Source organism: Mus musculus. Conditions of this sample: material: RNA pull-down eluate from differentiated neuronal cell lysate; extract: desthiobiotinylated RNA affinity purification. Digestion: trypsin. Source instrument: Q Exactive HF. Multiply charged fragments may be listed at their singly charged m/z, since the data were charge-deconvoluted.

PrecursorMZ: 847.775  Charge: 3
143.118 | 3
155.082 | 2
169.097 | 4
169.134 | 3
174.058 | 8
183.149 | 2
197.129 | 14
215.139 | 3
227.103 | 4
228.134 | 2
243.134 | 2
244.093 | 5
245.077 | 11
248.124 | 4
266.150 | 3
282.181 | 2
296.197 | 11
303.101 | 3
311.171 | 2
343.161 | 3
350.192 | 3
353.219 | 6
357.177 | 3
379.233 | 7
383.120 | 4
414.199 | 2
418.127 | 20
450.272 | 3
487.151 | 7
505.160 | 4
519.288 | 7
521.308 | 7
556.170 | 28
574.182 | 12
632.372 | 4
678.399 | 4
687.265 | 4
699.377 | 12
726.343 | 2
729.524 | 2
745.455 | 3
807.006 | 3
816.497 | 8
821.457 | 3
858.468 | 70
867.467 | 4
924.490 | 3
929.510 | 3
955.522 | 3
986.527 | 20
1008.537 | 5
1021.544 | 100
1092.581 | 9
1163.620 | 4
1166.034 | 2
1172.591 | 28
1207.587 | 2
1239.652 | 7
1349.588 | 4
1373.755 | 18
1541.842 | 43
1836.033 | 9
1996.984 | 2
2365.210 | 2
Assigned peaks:
* 155.082 = internal PG
* 169.097 = internal PA
* 169.134 = internal PV-CO
* 174.058 = b1
* 197.129 = internal PV
* 245.077 = internal ED
* 266.150 = internal PAP
* 282.181 = internal API
* 296.197 = internal PVV
* 303.101 = b2
* 350.192 = y7²⁺
* 353.219 = internal APIA
* 357.177 = internal PSAT
* 379.233 = internal PAPI
* 418.127 = b3
* 450.272 = internal PAPIA
* 487.151 = b4-H2O
* 505.160 = b4
* 521.308 = internal PAPIAA
* 574.182 = b5-H2O
* 687.265 = b6-H2O
* 699.377 = y7
* 867.467 = y9
* 924.490 = y10
* 1021.544 = y11
* 1092.581 = y12
* 1163.620 = y13
* 1373.755 = y15
* 1541.842 = y17
Putative peptide: (+42.01)-MEDSSLPVVPAPIAAPGPAPSATAPR - 0.90
Formula: C112H181N29O36S
Intensity explained: 56%
Protein: Flt3-interacting zinc finger protein 1 (Fiz1, Q9WTJ4)
Residues: 1-26
Species: Mus musculus
Measured neutral mass: 2540.303 Da
Order not shown by the fragments: S5-V9, P10-A11, P12-I13, P18-A19, P20-R26